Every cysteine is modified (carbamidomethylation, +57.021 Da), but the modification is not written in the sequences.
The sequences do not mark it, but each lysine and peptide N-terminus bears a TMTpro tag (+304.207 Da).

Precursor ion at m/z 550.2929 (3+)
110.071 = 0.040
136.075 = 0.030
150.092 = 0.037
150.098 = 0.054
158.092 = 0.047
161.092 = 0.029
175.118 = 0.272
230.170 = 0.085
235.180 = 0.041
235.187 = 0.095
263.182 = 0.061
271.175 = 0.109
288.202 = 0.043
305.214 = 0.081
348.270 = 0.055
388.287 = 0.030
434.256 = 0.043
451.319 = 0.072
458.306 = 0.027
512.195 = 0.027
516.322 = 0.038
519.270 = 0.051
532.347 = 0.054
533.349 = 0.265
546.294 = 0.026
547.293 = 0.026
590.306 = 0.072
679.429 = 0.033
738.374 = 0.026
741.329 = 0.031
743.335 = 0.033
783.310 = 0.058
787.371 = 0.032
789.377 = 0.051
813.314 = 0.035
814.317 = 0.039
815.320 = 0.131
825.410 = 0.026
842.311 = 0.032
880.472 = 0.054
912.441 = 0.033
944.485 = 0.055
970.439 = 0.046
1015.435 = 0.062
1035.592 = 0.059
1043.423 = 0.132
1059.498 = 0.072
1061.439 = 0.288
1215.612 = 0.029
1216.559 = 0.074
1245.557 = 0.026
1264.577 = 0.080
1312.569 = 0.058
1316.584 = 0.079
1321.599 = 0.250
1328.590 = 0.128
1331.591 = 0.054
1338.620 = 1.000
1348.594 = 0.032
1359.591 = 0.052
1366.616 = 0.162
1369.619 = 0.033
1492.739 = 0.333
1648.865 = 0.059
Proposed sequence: EAAEQDVEK and a sodium ion in place of a proton (+21.982 Da), position not fixed by the fragments (confidence 35%)
Neutral mass: 1647.857 Da
Ion assignments: 305.214: cleaved tag, 434.256: b1, 451.319: y1, 679.429: y3, 970.439: b6, 1215.612: y8, 1648.865: prec

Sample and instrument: Sample species: Mus musculus. The sample: material: chondrocytes; extract: total protein (unenriched); fraction: 10. Enzyme: trypsin. Mass spectrometer used: Orbitrap Fusion Lumos.